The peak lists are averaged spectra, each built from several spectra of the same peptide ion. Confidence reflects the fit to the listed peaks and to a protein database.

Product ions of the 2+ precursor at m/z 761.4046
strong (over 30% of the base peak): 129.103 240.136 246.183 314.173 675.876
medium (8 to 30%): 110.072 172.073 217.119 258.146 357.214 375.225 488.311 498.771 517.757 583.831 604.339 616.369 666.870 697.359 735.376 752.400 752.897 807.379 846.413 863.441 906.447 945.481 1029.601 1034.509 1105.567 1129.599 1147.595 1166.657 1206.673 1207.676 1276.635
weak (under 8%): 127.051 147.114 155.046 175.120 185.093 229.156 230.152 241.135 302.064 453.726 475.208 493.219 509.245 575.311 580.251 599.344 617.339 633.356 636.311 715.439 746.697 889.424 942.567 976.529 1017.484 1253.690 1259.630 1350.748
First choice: GNPSHSNLVQIEKV - 0.99
PTMs: none
Calculated mass: 1520.7947 Da
Explained intensity: 60%
Backbone bonds with an ion: 10 of 13
Source protein: Probable dimethyl sulfoxide reductase chain YnfF (ynfF, P77783)
Organism: Escherichia coli
Stretches of unproven order: G1-N2, N7-L8, K13-V14
Interpreted peaks:
m/z 675.88: y_12²⁺
m/z 246.18: y_2
m/z 240.14: internal EK-H2O
m/z 1034.51: b_10
m/z 906.45: b_9
m/z 1276.64: b_12
m/z 1147.60: b_11
m/z 375.23: y_3
m/z 1029.60: y_9
m/z 110.07: imm(H)
m/z 752.90: precursor-NH3²⁺
m/z 1166.66: y_10
m/z 807.38: b_8
m/z 752.40: precursor-H2O²⁺
m/z 172.07: b_2
m/z 583.83: y_10²⁺
m/z 357.21: y_3-H2O
m/z 666.87: y_12-H2O²⁺
m/z 616.37: y_5
m/z 488.31: y_4
m/z 517.76: b_10²⁺
m/z 258.15: internal EK
m/z 1253.69: y_11
m/z 942.57: y_8
m/z 475.21: b_5-H2O
m/z 493.22: b_5
m/z 1350.75: y_12
m/z 636.31: internal PSHSNL
m/z 229.16: y_2-NH3
m/z 230.15: internal EK-CO
m/z 185.09: internal PS
m/z 889.42: b_9-NH3
m/z 715.44: y_6
m/z 1017.48: b_10-NH3
m/z 453.73: b_9²⁺
m/z 509.25: b_10-NH3²⁺
m/z 580.25: b_6
m/z 599.34: y_5-NH3
m/z 241.14: internal EK-H2O iso1
m/z 155.05: b_2-NH3

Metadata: Species sampled: Escherichia coli. Fragmentation type: HCD.